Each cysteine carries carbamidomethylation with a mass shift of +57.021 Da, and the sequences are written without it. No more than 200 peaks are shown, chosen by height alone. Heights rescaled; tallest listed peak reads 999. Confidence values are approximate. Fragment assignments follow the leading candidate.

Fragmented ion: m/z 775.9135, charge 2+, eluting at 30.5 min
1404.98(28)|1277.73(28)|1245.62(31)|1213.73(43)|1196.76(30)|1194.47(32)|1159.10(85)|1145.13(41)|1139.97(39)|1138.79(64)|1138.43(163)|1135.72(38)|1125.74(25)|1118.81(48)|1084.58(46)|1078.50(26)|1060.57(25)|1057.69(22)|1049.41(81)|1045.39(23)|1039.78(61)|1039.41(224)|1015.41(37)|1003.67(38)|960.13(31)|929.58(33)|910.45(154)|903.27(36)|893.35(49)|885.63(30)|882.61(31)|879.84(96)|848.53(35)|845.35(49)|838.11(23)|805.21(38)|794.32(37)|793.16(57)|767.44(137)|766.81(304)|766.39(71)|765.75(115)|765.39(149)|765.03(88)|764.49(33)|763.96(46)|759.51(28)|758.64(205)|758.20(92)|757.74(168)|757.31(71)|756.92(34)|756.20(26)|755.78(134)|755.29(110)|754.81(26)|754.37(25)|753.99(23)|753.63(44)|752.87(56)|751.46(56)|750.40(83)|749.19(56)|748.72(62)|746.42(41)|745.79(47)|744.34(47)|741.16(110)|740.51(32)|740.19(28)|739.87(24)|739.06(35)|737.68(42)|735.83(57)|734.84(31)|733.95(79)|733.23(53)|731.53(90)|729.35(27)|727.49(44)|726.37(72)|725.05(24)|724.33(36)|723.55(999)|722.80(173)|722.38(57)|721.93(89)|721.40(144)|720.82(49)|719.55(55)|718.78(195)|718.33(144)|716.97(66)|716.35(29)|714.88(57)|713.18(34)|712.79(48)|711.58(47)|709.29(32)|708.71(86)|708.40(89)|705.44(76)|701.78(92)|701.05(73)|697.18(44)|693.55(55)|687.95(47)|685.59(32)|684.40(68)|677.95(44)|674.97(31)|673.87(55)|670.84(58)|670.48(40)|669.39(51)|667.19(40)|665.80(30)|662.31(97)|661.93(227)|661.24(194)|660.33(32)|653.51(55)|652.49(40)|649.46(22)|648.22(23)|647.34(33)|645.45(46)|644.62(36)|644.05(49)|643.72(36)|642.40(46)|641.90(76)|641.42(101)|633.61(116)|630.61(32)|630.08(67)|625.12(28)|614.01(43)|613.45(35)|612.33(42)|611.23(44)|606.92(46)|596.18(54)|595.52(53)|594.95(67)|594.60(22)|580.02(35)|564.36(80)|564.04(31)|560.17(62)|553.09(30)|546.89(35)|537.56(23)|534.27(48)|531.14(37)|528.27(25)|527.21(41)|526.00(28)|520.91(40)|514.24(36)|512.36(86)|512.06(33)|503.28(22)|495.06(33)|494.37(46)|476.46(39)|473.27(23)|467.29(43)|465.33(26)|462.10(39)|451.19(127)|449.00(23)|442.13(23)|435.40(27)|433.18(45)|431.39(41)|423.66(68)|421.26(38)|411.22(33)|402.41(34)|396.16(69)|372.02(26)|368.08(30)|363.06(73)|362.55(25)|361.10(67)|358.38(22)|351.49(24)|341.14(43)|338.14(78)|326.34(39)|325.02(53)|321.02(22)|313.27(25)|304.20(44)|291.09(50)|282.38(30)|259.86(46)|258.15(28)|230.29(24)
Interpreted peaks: 338.14 -> y2; 708.40 -> y5; 910.45 -> y7; 1039.41 -> y8; 1138.43 -> y9; 512.36 -> b5; 641.42 -> b6; 1084.58 -> b10; 396.16 -> b4-NH3; 766.81 -> prec-H2O++
Top candidate: VNAKVESDIKEYR (99%)
Molecular formula: C67H111N19O23
Calculated mass: 1549.8100 Da
Mass error: +1.6 ppm
Explained intensity: 11%
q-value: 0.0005
Organism: Arabidopsis thaliana
Observed mass: 1549.812 Da
Order taken from the database: V1-K4, S7-D8, I9-K10, Y12-R13

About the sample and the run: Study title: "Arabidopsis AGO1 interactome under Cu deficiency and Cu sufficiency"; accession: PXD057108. Material from Arabidopsis thaliana was analysed. The sample: strain: Col-0; material: seedlings; time: 12 days growth; extract: Strep-Tactin affinity purification of TST-AGO1 complexes. The protease here was trypsin. Spectra were acquired by CID fragmentation; the instrument was Orbitrap Fusion. Fragment m/z values are accurate only to about 0.5.